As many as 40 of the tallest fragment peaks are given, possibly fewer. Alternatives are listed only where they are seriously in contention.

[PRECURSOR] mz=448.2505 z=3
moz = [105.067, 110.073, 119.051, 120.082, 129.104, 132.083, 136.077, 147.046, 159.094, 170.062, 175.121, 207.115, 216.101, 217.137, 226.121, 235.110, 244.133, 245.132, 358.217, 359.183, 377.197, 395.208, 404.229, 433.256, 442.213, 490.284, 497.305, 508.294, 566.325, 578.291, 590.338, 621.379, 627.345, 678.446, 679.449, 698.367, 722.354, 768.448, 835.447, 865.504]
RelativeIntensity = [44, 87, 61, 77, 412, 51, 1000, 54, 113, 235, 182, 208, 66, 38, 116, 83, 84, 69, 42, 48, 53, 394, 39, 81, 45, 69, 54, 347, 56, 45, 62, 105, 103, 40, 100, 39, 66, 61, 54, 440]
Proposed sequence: YADKPFLLGYR (prob. 0.99)
Modifications: none
Elemental formula: C65H95N15O16
Precursor error: +16.0 ppm
Matched intensity: 67%
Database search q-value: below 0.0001
Protein match: NADH-dependent flavin oxidoreductase (KII88_00610, A0AB35FWR2)
Taxon: Leuconostoc gelidum
Annotated peaks: immonium F at 120.082, immonium Y at 136.077, y1 at 175.121, a2 at 207.115, int(PF-CO) at 217.137, b2 at 235.110, int(DK) at 244.133, int(PF) at 245.132, int(PFL) at 358.217, y3-H2O at 377.197, y3 at 395.208, y7 2+ at 433.256, y4-H2O at 490.284, y8 2+ at 497.305, y4 at 508.294, y10 2+ at 590.338, y5 at 621.379, b6 at 722.354, y6 at 768.448, b7 at 835.447, y7 at 865.504

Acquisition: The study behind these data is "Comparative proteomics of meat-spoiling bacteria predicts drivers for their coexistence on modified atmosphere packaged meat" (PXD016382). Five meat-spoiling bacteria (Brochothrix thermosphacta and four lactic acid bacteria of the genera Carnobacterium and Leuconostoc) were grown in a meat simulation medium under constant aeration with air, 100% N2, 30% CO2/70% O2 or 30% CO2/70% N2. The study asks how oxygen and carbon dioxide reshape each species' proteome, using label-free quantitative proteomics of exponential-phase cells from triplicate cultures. Experimental condition: material: bacterial cells; medium: meat simulation medium; time: exponential growth phase. Proteins were subjected to digestion with trypsin. The instrument in this experiment was Q Exactive HF-X; ions were fragmented by HCD.